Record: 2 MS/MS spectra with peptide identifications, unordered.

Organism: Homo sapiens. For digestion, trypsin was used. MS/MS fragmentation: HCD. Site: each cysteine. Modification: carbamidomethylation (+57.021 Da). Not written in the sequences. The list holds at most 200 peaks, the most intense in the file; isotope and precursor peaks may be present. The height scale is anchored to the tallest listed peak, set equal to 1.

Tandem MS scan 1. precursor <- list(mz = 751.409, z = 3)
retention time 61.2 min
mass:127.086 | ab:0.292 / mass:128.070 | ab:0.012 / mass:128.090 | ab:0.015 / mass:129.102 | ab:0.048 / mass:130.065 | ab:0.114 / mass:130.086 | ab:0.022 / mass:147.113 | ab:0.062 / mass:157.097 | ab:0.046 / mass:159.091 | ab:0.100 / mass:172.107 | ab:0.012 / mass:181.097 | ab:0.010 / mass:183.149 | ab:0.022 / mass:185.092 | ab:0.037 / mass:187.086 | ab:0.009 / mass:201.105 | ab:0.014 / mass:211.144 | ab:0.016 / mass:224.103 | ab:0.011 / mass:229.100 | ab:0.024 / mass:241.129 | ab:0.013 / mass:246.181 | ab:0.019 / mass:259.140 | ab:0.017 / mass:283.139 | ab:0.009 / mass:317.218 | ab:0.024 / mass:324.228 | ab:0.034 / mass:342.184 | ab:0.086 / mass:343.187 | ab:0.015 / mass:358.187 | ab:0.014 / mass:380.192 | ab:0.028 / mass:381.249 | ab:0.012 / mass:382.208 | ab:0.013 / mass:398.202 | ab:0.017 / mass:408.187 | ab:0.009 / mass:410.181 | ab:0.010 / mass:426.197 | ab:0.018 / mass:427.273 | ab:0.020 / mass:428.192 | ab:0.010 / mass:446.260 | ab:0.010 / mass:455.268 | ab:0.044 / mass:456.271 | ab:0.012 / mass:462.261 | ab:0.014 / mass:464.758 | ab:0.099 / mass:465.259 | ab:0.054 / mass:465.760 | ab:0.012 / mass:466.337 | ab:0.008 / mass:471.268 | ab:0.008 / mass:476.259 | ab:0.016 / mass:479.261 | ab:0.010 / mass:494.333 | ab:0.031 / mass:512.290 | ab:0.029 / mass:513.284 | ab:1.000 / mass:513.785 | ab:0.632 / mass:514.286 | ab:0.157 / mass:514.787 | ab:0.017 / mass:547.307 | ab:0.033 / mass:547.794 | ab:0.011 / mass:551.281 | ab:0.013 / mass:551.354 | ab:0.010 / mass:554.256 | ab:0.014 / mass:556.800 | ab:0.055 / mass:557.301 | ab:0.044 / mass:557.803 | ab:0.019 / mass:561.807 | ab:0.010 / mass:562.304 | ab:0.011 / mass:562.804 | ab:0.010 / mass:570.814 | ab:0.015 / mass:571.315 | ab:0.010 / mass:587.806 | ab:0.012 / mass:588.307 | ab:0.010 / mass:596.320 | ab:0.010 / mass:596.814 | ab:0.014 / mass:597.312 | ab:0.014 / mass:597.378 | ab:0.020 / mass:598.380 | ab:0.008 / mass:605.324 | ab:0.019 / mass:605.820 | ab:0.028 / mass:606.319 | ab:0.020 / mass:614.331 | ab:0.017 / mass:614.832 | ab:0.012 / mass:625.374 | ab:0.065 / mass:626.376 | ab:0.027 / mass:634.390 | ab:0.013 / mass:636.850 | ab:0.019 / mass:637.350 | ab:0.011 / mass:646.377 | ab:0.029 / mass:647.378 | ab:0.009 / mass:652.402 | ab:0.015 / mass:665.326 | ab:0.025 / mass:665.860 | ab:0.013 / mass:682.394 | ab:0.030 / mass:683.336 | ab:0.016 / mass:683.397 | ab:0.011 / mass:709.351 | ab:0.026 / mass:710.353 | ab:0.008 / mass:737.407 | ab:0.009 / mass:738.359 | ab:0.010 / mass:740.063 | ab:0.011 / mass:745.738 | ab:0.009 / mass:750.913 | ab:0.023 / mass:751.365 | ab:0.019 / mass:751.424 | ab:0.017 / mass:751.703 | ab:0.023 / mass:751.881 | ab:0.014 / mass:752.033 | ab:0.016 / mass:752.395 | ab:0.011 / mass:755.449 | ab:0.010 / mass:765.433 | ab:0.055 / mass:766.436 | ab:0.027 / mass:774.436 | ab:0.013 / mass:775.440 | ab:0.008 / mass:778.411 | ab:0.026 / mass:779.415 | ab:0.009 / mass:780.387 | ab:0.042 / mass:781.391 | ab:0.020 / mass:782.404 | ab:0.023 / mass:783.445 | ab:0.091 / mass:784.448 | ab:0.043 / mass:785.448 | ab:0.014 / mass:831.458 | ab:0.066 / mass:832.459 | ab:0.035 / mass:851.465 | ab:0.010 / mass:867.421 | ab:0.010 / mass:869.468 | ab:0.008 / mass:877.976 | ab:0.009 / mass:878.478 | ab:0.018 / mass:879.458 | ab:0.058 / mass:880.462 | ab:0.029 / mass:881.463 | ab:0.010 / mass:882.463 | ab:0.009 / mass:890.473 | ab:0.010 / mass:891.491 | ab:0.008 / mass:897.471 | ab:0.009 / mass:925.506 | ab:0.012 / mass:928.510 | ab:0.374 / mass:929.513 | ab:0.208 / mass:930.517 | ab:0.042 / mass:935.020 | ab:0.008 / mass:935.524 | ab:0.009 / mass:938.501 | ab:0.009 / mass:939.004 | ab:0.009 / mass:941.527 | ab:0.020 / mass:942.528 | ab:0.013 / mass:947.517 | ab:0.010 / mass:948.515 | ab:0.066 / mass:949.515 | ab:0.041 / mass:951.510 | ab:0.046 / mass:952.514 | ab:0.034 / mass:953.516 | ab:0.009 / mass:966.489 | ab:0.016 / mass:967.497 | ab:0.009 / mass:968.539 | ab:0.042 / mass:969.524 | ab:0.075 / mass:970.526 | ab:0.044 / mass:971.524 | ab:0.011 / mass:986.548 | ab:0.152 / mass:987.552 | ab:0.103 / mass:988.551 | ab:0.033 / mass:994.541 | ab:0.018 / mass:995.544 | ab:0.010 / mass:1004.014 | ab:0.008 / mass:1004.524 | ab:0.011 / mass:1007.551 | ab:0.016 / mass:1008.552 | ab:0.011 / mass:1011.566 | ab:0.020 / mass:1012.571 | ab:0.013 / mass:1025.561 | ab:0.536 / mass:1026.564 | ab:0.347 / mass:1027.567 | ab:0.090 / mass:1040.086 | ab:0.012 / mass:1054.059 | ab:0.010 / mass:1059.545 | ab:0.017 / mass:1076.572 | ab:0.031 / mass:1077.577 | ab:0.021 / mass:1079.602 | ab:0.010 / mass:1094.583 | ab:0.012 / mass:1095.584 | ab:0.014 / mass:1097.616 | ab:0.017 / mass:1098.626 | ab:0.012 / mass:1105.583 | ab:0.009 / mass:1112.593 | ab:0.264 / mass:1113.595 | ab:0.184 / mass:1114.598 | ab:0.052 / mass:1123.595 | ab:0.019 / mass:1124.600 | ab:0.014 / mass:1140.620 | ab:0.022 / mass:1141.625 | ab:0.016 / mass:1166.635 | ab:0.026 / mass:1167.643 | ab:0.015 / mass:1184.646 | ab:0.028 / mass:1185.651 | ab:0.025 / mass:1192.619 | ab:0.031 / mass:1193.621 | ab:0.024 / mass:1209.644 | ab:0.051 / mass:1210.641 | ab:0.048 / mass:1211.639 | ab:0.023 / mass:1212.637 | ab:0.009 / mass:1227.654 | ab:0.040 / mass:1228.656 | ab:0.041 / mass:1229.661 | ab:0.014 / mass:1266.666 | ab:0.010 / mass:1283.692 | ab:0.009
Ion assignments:
ion	m/z
y1 +K	147.113
y2 +V	246.181
y3 +A	317.218
y4 +E	446.260
y5 +T	547.307
y6 +V	646.377
y7 +Q	774.436
y8 +G	831.458
y9 +P	928.510
y9++	464.758
y10 +P	1025.561
y10++	513.284
y11 +S	1112.593
y11++	556.800
y12 +K[+43.0058]	1283.692
b2 +MP	229.100
b3 +I	342.184
b4 +L	455.268
b5 +G	512.290
b6 +L	625.374
b7 +G	682.394
b8 +T	783.445
b9 +W	969.524
b10 +K[+43.0058]	1140.620
b10++	570.814
b11 +S	1227.654
b11++	614.331
b19++	1004.014
y1-H2O	129.102
y1-NH3	130.086
y10-H2O	1007.551
y11-H2O	1094.583
y11-H2O++	547.794
y12-NH3	1266.666
y17-H2O++	890.473
b8-H2O	765.433
b9-H2O	951.510
b10-NH3	1123.595
b10-H2O++	561.807
b10-NH3++	562.304
b11-H2O	1209.644
b11-H2O++	605.324
b11-NH3++	605.820
a2	201.105
a4	427.273
a6	597.378
a8	755.449
a9	941.527
p-NH3+++	745.738
SP-CO internal	157.097
PI-CO internal	183.149
SP internal	185.092
PI internal	211.144
K[+43.0058]S-H2O internal	241.129
K[+43.0058]S internal	259.140
PGQ internal	283.139
PIL internal	324.228
WK[+43.0058] internal	358.187
PPGQ internal	380.192
PILG internal	381.249
PGQV internal	382.208
PPGQV internal	479.261
PILGL internal	494.333
PILGLG internal	551.354
W immonium	159.091
b3 isotope	343.187
b4 isotope	456.271
y9++ isotope	465.259
y9++ 2nd isotope	465.760
y10++ isotope	513.785
y10++ 2nd isotope	514.286
y10++ 3rd isotope	514.787
y11++ isotope	557.301
y11++ 2nd isotope	557.803
b10-NH3++ isotope	562.804
b10++ isotope	571.315
a6 isotope	598.380
b11-NH3++ isotope	606.319
b11++ isotope	614.832
b6 isotope	626.376
y6 isotope	647.378
b7 isotope	683.397
b8-H2O isotope	766.436
y7 isotope	775.440
b8 isotope	784.448
b8 2nd isotope	785.448
y8 isotope	832.459
y9 isotope	929.513
y9 2nd isotope	930.517
a9 isotope	942.528
b9-H2O isotope	952.514
b9-H2O 2nd isotope	953.516
b9 isotope	970.526
b9 2nd isotope	971.524
b19++ isotope	1004.524
y10-H2O isotope	1008.552
y10 isotope	1026.564
y10 2nd isotope	1027.567
y11-H2O isotope	1095.584
y11 isotope	1113.595
y11 2nd isotope	1114.598
b10-NH3 isotope	1124.600
b10 isotope	1141.625
b11-H2O isotope	1210.641
b11-H2O 2nd isotope	1211.639
b11-H2O 3rd isotope	1212.637
b11 isotope	1228.656
b11 2nd isotope	1229.661
Sequence: MPILGLGTWK[+43.0058]SPPGQVTEAVK, 99%
Organism: Homo sapiens
Order not fixed by the main ion series: M1-P2

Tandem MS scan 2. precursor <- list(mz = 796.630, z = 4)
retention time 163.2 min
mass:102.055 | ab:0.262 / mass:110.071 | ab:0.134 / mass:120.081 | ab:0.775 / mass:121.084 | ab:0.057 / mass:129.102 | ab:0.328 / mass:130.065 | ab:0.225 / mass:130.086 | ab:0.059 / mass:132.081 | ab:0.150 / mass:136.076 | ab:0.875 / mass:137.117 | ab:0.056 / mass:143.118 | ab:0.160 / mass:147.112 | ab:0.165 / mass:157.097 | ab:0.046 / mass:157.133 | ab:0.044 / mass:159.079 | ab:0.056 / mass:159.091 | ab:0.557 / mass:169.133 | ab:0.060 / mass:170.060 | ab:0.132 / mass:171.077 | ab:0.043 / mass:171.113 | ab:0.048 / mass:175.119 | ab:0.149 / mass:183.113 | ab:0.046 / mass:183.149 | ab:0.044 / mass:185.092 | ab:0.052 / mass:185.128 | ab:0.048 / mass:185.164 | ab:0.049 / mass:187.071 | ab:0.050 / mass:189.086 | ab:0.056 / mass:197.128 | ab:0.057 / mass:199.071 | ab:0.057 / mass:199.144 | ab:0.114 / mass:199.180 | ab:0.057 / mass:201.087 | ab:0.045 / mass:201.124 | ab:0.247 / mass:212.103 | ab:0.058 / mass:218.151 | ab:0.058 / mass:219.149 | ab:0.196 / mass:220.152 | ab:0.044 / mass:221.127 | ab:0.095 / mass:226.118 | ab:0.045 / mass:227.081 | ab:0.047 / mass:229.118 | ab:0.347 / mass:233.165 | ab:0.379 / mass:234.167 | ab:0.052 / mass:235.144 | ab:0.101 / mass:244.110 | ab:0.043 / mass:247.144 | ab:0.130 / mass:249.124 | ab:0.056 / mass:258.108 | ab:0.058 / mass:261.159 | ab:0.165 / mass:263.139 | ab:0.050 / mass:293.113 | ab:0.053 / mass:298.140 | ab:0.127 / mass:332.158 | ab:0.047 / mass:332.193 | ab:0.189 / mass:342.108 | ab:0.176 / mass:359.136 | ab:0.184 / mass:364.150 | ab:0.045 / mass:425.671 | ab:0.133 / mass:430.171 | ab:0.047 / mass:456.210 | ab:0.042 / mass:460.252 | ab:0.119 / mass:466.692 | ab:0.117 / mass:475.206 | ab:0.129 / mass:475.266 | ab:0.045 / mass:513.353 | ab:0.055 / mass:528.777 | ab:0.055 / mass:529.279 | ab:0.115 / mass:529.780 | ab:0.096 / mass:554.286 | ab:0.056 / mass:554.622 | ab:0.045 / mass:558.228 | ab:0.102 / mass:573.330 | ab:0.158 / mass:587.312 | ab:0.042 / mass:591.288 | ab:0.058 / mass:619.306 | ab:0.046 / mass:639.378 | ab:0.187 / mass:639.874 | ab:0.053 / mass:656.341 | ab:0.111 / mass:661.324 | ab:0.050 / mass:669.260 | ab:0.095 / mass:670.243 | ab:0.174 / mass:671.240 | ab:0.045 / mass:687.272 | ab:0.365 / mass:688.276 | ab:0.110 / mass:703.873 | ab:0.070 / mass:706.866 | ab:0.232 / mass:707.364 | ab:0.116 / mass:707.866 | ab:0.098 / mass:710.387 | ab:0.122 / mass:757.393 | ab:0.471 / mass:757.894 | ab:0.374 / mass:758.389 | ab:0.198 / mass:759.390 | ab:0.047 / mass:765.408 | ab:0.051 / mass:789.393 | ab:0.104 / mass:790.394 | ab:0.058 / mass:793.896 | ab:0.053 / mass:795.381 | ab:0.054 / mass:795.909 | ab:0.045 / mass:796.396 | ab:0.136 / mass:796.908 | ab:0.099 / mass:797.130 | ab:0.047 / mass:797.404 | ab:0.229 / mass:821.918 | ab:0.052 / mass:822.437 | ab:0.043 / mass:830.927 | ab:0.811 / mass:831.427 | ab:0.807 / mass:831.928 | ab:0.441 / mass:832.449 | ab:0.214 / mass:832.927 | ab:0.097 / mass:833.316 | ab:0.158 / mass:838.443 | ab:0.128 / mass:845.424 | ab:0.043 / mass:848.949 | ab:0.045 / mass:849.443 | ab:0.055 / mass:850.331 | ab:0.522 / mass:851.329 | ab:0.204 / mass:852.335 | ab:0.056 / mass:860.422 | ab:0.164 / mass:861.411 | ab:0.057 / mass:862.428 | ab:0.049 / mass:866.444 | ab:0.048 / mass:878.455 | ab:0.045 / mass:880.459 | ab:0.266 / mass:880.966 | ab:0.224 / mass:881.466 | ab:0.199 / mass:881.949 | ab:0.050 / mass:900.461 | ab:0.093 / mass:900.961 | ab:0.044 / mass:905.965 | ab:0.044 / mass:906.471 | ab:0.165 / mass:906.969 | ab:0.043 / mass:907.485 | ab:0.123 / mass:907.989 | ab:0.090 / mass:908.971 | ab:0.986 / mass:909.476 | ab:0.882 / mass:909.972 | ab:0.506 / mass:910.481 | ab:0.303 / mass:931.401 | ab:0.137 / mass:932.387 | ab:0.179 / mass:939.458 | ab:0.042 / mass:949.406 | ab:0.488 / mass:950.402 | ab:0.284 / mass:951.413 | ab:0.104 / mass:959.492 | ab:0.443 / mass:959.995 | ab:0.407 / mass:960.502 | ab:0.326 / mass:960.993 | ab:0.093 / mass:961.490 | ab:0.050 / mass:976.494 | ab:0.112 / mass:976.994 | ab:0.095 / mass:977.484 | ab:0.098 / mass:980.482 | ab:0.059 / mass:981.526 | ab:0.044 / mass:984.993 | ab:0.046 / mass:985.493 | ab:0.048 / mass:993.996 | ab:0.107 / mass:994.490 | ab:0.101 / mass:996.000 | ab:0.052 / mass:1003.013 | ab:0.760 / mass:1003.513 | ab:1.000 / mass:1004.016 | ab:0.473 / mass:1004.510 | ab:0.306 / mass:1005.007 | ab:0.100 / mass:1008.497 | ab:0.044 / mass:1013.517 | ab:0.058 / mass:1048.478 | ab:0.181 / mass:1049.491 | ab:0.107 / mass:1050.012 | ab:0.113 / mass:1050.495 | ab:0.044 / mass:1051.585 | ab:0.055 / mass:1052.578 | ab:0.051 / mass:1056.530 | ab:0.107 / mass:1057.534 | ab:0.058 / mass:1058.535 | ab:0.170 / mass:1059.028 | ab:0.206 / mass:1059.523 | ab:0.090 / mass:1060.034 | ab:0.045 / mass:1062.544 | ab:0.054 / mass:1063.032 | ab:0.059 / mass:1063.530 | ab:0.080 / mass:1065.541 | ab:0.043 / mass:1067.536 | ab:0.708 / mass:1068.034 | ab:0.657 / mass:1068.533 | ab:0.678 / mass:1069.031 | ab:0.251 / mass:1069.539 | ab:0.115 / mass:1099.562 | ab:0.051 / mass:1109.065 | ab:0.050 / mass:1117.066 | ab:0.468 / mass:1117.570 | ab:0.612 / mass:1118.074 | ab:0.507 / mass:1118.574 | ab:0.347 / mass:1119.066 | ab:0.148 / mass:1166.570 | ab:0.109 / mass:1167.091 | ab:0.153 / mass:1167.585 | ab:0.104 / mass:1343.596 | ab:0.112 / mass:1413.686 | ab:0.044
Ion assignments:
ion	m/z
y1 +K	147.112
y2 +A	218.151
y4 +GG	332.193
y5 +Q	460.252
y6 +L	573.330
y7 +H	710.387
y9 +GA	838.443
b2 +WG	244.110
b3 +D	359.136
b4 +A	430.171
b6 +GA	558.228
b7 +E	687.272
b8 +Y	850.331
b9 +V	949.406
b10 +V	1048.478
y1-H2O	129.102
y1-NH3	130.086
y2-NH3	201.124
y22-H2O++	1109.065
b7-H2O	669.260
b9-H2O	931.401
GAE internal	258.108
AEY internal	364.150
E immonium	102.055
H immonium	110.071
F immonium	120.081
Y immonium	136.076
W immonium	159.091
F immonium isotope	121.084
b7 isotope	688.276
b8 isotope	851.329
b8 2nd isotope	852.335
b9 isotope	950.402
b9 2nd isotope	951.413
Sequence: WGDAGAEYVVESTGVFTTM[+15.9949]EKAGAHLQGGAK, 90%
Organism: Homo sapiens
Order not fixed by the main ion series: W1-G2, G5-A6, E11-A22, G23-A24